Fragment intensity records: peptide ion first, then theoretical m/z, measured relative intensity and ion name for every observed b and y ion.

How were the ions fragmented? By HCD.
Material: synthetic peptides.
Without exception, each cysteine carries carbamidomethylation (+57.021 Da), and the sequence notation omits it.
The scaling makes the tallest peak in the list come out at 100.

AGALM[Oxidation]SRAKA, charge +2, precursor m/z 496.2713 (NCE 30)
- mz:129.066 int:25 = b2
- mz:200.103 int:65 = b3
- mz:218.150 int:10 = y2
- mz:289.187 int:9 = y3
- mz:313.187 int:17 = b4
- mz:340.181 int:7 = y6 2+
- mz:396.723 int:58 = y7 2+
- mz:432.242 int:85 = y8 2+
- mz:451.747 int:69 = b9 2+
- mz:460.753 int:100 = y9 2+
- mz:532.320 int:51 = y5
- mz:679.356 int:73 = y6
- mz:774.393 int:17 = b8
- mz:792.440 int:26 = y7
- mz:863.477 int:13 = y8

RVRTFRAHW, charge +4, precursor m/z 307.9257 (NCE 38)
- mz:205.097 int:17 = y1
- mz:206.643 int:39 = b3 2+
- mz:256.177 int:43 = b2
- mz:257.166 int:25 = b4 2+
- mz:272.837 int:100 = b6 3+
- mz:296.516 int:6 = b7 3+
- mz:330.701 int:36 = b5 2+
- mz:342.156 int:5 = y2
- mz:408.751 int:16 = b6 2+
- mz:444.270 int:48 = b7 2+
- mz:660.394 int:36 = b5

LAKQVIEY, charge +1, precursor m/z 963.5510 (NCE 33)
- mz:182.081 int:1 = y1
- mz:185.128 int:5 = b2
- mz:311.124 int:4 = y2
- mz:313.223 int:24 = b3
- mz:424.208 int:2 = y3
- mz:441.282 int:100 = b4
- mz:540.350 int:77 = b5
- mz:653.434 int:34 = b6
- mz:779.430 int:11 = y6
- mz:782.477 int:15 = b7
- mz:850.467 int:2 = y7

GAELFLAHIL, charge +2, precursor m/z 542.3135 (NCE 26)
- mz:129.066 int:40 = b2
- mz:132.102 int:5 = y1
- mz:245.186 int:10 = y2
- mz:258.108 int:74 = b3
- mz:357.221 int:7 = y6 2+
- mz:371.193 int:25 = b4
- mz:382.245 int:25 = y3
- mz:413.763 int:2 = y7 2+
- mz:420.224 int:2 = b8 2+
- mz:453.282 int:40 = y4
- mz:478.284 int:2 = y8 2+
- mz:518.261 int:13 = b5
- mz:566.366 int:50 = y5
- mz:631.345 int:6 = b6
- mz:702.382 int:2 = b7
- mz:713.434 int:100 = y6
- mz:826.519 int:40 = y7
- mz:839.441 int:11 = b8
- mz:952.525 int:6 = b9
- mz:955.561 int:13 = y8

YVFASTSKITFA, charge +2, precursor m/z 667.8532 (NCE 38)
- mz:237.123 int:29 = y2
- mz:263.139 int:100 = b2
- mz:338.171 int:4 = y3
- mz:410.207 int:18 = b3
- mz:451.255 int:1 = y4
- mz:481.245 int:5 = b4
- mz:568.277 int:2 = b5
- mz:579.350 int:8 = y5
- mz:623.329 int:2 = b11 2+
- mz:666.382 int:6 = y6
- mz:767.430 int:4 = y7
- mz:854.462 int:8 = y8
- mz:884.451 int:2 = b8
- mz:925.499 int:5 = y9
- mz:997.535 int:3 = b9
- mz:1072.567 int:4 = y10

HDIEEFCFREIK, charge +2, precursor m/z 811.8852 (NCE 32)
- mz:147.113 int:5 = y1
- mz:253.093 int:100 = b2
- mz:260.197 int:5 = y2
- mz:366.177 int:21 = b3
- mz:389.239 int:1 = y3
- mz:495.220 int:15 = b4
- mz:545.341 int:5 = y4
- mz:564.779 int:1 = y8 2+
- mz:617.769 int:4 = b9 2+
- mz:624.262 int:10 = b5
- mz:682.290 int:16 = b10 2+
- mz:685.842 int:4 = y10 2+
- mz:692.409 int:4 = y5
- mz:738.832 int:13 = b11 2+
- mz:743.356 int:9 = y11 2+
- mz:771.331 int:4 = b6
- mz:852.440 int:10 = y6
- mz:931.361 int:2 = b7
- mz:999.508 int:16 = y7
- mz:1078.430 int:1 = b8
- mz:1128.551 int:18 = y8
- mz:1234.531 int:1 = b9
- mz:1257.593 int:28 = y9
- mz:1363.574 int:3 = b10
- mz:1370.677 int:34 = y10
- mz:1476.658 int:1 = b11
- mz:1485.704 int:25 = y11

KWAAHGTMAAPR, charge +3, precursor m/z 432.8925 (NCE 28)
- mz:158.094 int:1 = b2 2+
- mz:172.108 int:1 = y3 2+
- mz:175.119 int:8 = y1
- mz:272.172 int:11 = y2
- mz:273.147 int:4 = y5 2+
- mz:297.661 int:24 = b5 2+
- mz:326.172 int:16 = b6 2+
- mz:343.209 int:16 = y3
- mz:376.696 int:19 = b7 2+
- mz:386.219 int:1 = b3
- mz:414.246 int:62 = y4
- mz:420.711 int:45 = y8 2+
- mz:442.216 int:5 = b8 2+
- mz:456.229 int:21 = y9 2+
- mz:457.256 int:13 = b4
- mz:477.734 int:4 = b9 2+
- mz:491.748 int:42 = y10 2+
- mz:513.253 int:3 = b10 2+
- mz:545.286 int:52 = y5
- mz:584.788 int:100 = y11 2+
- mz:594.315 int:10 = b5
- mz:646.334 int:26 = y6
- mz:651.336 int:2 = b6
- mz:703.356 int:61 = y7
- mz:752.384 int:2 = b7
- mz:840.414 int:6 = y8
- mz:911.452 int:6 = y9
- mz:982.489 int:1 = y10

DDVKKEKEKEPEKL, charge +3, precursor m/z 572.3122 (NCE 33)
- mz:132.102 int:38 = y1
- mz:231.061 int:38 = b2
- mz:260.197 int:42 = y2
- mz:330.130 int:8 = b3
- mz:372.219 int:8 = y6 2+
- mz:422.232 int:21 = b7 2+
- mz:436.740 int:6 = y7 2+
- mz:486.292 int:38 = y4
- mz:486.753 int:17 = b8 2+
- mz:500.787 int:18 = y8 2+
- mz:550.801 int:28 = b9 2+
- mz:586.320 int:6 = b5
- mz:615.322 int:58 = b10 2+
- mz:615.335 int:58 = y5
- mz:629.356 int:39 = y10 2+
- mz:663.849 int:10 = b11 2+
- mz:693.404 int:57 = y11 2+
- mz:715.362 int:12 = b6
- mz:728.370 int:100 = b12 2+
- mz:742.938 int:27 = y12 2+
- mz:743.430 int:37 = y6
- mz:792.417 int:47 = b13 2+
- mz:872.472 int:5 = y7
- mz:972.500 int:6 = b8
- mz:1229.637 int:5 = b10

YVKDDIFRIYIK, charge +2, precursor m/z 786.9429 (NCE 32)
- mz:147.113 int:40 = y1
- mz:260.197 int:30 = y2
- mz:263.139 int:19 = b2
- mz:391.234 int:3 = b3
- mz:423.260 int:13 = y3
- mz:506.261 int:17 = b4
- mz:519.274 int:9 = b8 2+
- mz:534.316 int:6 = y8 2+
- mz:536.344 int:6 = y4
- mz:575.816 int:14 = b9 2+
- mz:591.830 int:8 = y9 2+
- mz:621.288 int:10 = b5
- mz:655.877 int:100 = y10 2+
- mz:657.348 int:19 = b10 2+
- mz:692.445 int:13 = y5
- mz:705.411 int:24 = y11 2+
- mz:713.890 int:11 = b11 2+
- mz:734.372 int:4 = b6
- mz:839.514 int:30 = y6
- mz:881.440 int:2 = b7
- mz:952.598 int:33 = y7
- mz:1037.542 int:11 = b8
- mz:1067.625 int:43 = y8
- mz:1150.625 int:10 = b9
- mz:1182.652 int:82 = y9
- mz:1310.747 int:55 = y10
- mz:1313.689 int:16 = b10
- mz:1409.815 int:2 = y11
- mz:1426.773 int:7 = b11